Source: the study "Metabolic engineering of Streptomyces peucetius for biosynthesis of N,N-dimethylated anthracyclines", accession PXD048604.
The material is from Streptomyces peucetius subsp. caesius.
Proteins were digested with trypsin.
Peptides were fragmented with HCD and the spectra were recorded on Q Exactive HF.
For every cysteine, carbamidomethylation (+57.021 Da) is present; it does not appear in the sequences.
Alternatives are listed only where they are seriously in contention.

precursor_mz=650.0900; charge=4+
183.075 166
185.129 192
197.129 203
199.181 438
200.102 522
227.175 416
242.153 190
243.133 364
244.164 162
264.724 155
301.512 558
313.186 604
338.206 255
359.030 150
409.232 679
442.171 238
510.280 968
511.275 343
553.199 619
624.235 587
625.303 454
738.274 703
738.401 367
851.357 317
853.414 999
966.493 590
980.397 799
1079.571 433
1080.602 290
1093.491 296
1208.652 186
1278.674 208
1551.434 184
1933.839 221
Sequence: HGDDQANLELLLAQLLDIDTPHR
Certainty: firm
Mods: none
Chemical formula: C112H181N33O38
Theoretical neutral mass: 2596.3245 Da
Precursor error: +2.4 ppm
Share of listed intensity explained: 76%
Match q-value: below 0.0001
Residues the ladder does not order: H1-Q5, A13-Q14, P21-R23
Fragment ions:
int(LA)	185.129
int(LL-CO)	199.181
int(QA)	200.102
int(LL)	227.175
int(LE)	243.133
int(LAQ)	313.186
y_3	409.232
y_4	510.280
b_5	553.199
b_6	624.235
y_5	625.303
b_7	738.274
y_6	738.401
b_8	851.357
y_7	853.414
y_8	966.493
b_9	980.397
y_9	1079.571
b_10	1093.491
y_11	1278.674